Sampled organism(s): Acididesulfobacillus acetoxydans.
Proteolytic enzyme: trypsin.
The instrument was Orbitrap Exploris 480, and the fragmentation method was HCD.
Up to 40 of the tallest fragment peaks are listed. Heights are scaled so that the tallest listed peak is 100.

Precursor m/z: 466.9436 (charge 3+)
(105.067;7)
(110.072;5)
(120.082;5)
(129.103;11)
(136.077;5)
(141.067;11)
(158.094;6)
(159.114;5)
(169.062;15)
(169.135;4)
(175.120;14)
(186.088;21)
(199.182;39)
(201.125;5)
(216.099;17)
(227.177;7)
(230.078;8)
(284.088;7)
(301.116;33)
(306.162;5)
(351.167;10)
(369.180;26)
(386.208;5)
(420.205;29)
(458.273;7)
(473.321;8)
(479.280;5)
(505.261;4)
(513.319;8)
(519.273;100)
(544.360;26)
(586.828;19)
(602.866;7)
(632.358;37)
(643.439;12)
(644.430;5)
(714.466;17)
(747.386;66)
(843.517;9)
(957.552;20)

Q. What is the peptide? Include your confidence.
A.
- LISQNEAVAAVKR (0.99)

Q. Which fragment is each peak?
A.
m/z 158.094: y1-NH3+
m/z 175.120: y1+
m/z 199.182: a2+
m/z 227.177: b2+
m/z 473.321: y4+
m/z 479.280: y9++
m/z 544.360: y5+
m/z 586.828: y11++
m/z 714.466: y7+
m/z 843.517: y8+
m/z 957.552: y9+
Likely interfering peptide: ANDIVNMR (2+, m/z 466.74): b2+ 186.088, b3+ 301.116, y2+ 306.162, y3+ 420.205, y4+ 519.273, y5+ 632.358, y6+ 747.386